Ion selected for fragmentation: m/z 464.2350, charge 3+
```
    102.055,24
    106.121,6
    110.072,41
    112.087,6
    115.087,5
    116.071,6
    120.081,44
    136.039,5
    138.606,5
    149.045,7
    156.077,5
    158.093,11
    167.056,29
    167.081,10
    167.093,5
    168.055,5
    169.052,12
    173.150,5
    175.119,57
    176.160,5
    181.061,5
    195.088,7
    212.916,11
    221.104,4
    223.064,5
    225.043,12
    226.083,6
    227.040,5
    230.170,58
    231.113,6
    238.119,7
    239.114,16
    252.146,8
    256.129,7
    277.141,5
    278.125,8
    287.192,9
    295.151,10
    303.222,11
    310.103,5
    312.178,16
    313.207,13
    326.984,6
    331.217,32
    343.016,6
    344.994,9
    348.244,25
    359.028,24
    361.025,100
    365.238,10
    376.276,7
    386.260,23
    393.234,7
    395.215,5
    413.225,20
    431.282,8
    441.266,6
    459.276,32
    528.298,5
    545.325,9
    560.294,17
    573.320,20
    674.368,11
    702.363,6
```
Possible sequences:
#1 [TMT6plex]-TQNEEFTHR [near certain]
Modified residues: a TMT 6/10/11-plex tag on the N-terminus | Molecular formula: C56[13C]4H92N17[15N]O20 | Explained intensity: 49% | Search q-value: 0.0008 | From protein: Pre-mRNA-processing-splicing factor 8 (Prp8, A1Z8U0) | Precursor neutral mass: 1389.683 Da | Order not shown by the fragments: none
Assigned peaks: 230.170 -> cleaved tag, 175.119 -> y1, 120.081 -> imm(F), 110.072 -> imm(H), 331.217 -> b1, 459.276 -> b2, 102.055 -> imm(E), 573.320 -> b3, 413.225 -> y3, 560.294 -> y4, 312.178 -> y2, 158.093 -> y1-NH3, 674.368 -> a4, 303.222 -> a1, 295.151 -> y2-NH3, 545.325 -> a3, 431.282 -> a2, 702.363 -> b4, 441.266 -> b2-H2O, 112.087 -> imm(R-NH3), 395.215 -> y3-H2O

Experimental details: Species sampled: Drosophila melanogaster. Recorded for this sample: material: whole embryos; time: 3-5 h after egg laying (post-MZT); extract: iPOND streptavidin pull-down of EdU-labelled nascent chromatin; multiplexed conditions: EdU pulse and thymidine chase replicates. The proteins underwent trypsin digestion. Method used for fragmentation: HCD.